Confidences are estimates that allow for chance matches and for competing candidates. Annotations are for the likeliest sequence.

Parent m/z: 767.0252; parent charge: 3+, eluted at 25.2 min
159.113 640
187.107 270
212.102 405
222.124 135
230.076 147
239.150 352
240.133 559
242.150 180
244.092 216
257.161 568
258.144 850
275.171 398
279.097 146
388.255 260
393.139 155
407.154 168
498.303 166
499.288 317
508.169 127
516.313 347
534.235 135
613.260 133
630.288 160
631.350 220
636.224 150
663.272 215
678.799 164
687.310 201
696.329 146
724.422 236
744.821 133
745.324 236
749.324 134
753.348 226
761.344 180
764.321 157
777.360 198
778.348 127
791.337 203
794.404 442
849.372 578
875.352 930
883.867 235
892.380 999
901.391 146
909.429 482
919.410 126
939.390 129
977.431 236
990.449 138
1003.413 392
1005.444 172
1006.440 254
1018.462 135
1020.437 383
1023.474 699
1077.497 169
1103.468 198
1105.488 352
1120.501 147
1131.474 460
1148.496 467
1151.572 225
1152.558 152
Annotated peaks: b2-H2O at 212.10, internal ND at 230.08, internal QL at 242.15, internal DQ at 244.09, y2-H2O at 257.16, y2-NH3 at 258.14, y2 at 275.17, internal DY at 279.10, y3 at 388.26, internal NDY at 393.14, internal YDQ at 407.15, y4-H2O at 498.30, y4-NH3 at 499.29, internal NDYD at 508.17, y4 at 516.31, internal DRFD at 534.24, b5-NH3 at 613.26, b5 at 630.29, b11-NH3(2+) at 687.31, b12-NH3(2+) at 744.82, b12-NH3(2+) 13C at 745.32, precursor-NH3(3+) at 761.34, y6 at 794.40, b7-NH3 at 875.35, b14-NH3(2+) at 883.87, b7 at 892.38, y7 at 909.43, b8-NH3 at 1003.41, y8-NH3 at 1006.44, b8 at 1020.44, y8 at 1023.47, a9 at 1120.50, b9-NH3 at 1131.47, b9 at 1148.50, y9 at 1151.57
Possible identities:
1. [Carbamyl]-SVEDRFDQQKNDYDQLQK, 99%
Theoretical neutral mass: 2298.0513 Da
Precursor mass error: +1.1 ppm
Residues whose order the peaks leave open: S1-R5, F6-D7, Y13-D14, Q17-K18

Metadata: Source species: Homo sapiens. The enzyme used for digestion was trypsin. The method of fragmentation was HCD.